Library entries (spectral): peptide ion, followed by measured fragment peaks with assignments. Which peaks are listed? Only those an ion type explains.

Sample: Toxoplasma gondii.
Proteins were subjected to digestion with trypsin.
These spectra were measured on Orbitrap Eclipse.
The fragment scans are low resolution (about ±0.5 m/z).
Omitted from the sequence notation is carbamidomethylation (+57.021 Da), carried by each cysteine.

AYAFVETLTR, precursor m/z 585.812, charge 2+
86.13 : 950 imm L/I
120.10 : 1000 imm F
136.09 : 647 imm Y
175.12 : 489 y1
207.10 : 550 a2
235.11 : 740 b2
306.16 : 259 b3
490.29 : 266 y4
619.44 : 588 y5
718.61 : 728 y6
719.49 : 184 y6 isotope
865.61 : 585 y7
866.59 : 317 y7 isotope
936.60 : 504 y8
ID confidence: 0.99

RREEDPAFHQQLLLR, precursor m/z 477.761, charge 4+
110.09 : 662 imm H
120.10 : 411 imm F
129.16 : 395 a1
157.05 : 262 y1-H2O or b2^2+
175.12 : 469 y1
288.25 : 266 y2
343.81 : 1000 b5^2+
401.23 : 296 y3
454.29 : 209 y7^2+
501.43 : 452 b8^2+
563.43 : 182 y9^2+
570.15 : 303 b9^2+
642.55 : 283 y5
686.36 : 211 b5
754.53 : 293 b12^2+
770.46 : 226 y6
ID confidence: 0.99

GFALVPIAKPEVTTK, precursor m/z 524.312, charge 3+
120.10 : 374 imm F
129.10 : 123 y1-H2O
147.12 : 54 y1
175.14 : 95 y3^2+
177.12 : 452 a2
205.07 : 198 b2
276.17 : 122 b3
488.48 : 51 b5
542.50 : 1000 y10^2+
592.09 : 135 y11^2+
648.64 : 50 y12^2+
656.45 : 59 y6-H2O
674.38 : 172 y6
675.47 : 68 y6 isotope
684.12 : 138 y13^2+
802.57 : 53 y7
873.60 : 162 y8
874.59 : 81 y8 isotope
1083.75 : 234 y10
1084.77 : 117 y10 isotope
ID confidence: 0.99